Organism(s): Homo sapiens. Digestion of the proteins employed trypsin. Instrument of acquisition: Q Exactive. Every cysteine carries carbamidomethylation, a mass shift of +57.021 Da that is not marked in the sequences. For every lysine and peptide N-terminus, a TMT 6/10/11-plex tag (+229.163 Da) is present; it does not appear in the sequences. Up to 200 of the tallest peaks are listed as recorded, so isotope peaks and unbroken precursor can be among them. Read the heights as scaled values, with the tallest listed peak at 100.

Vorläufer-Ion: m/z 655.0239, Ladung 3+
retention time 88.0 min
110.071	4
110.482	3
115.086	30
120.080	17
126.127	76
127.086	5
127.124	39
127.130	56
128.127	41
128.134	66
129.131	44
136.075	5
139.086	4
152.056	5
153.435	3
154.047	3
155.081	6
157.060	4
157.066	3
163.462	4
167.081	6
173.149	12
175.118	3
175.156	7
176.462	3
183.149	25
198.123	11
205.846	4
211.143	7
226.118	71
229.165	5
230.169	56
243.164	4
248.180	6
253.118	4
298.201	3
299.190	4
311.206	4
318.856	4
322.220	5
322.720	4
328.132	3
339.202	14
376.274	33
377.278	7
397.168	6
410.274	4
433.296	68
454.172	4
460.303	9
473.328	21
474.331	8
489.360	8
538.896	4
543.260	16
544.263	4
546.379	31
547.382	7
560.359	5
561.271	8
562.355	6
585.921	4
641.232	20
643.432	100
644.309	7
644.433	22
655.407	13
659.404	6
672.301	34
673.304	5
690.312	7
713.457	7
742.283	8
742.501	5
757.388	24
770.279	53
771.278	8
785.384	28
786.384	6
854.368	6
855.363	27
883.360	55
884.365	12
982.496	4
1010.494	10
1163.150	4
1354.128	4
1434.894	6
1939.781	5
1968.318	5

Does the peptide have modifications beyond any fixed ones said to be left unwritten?
Yes. On the peptide: phosphorylation on S1.

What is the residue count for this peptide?
13 residues.

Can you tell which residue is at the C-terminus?
K, lysine.

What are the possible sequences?
1) S(+79.97)EDEIPQLVPIGK, probability 0.99

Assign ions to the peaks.
126.127	reporter
127.124	reporter
127.130	reporter
128.127	reporter
128.134	reporter
129.131	reporter
183.149	internal IP-CO
198.123	internal PQ-CO
211.143	internal IP
226.118	internal PQ
230.169	whole tag
322.220	y4++
322.720	y4++ 13C
339.202	internal IPQ
376.274	y1
377.278	y1 13C
397.168	b1
433.296	y2
543.260	b3-H3PO4
544.263	b3-H3PO4 13C
546.379	y3
547.382	y3 13C
641.232	b3
643.432	y4
644.433	y4 13C
672.301	b4-H3PO4
673.304	b4-H3PO4 13C
742.283	a4
742.501	y5
770.279	b4
771.278	b4 13C
785.384	b5-H3PO4
786.384	b5-H3PO4 13C
855.363	a5
883.360	b5
884.365	b5 13C
1010.494	b7-H3PO4

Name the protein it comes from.
Ribosomal L1 domain-containing protein 1 (RSL1D1, O76021), residues 361 to 373.

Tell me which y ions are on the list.
y1, y2, y3, y4 and y5.

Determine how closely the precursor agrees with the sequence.
Compared with the calculated m/z (655.0233), the error amounts to +0.9 ppm.

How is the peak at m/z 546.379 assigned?
m/z 546.379 = y3; the last 3 residues (IGK), charge 1+.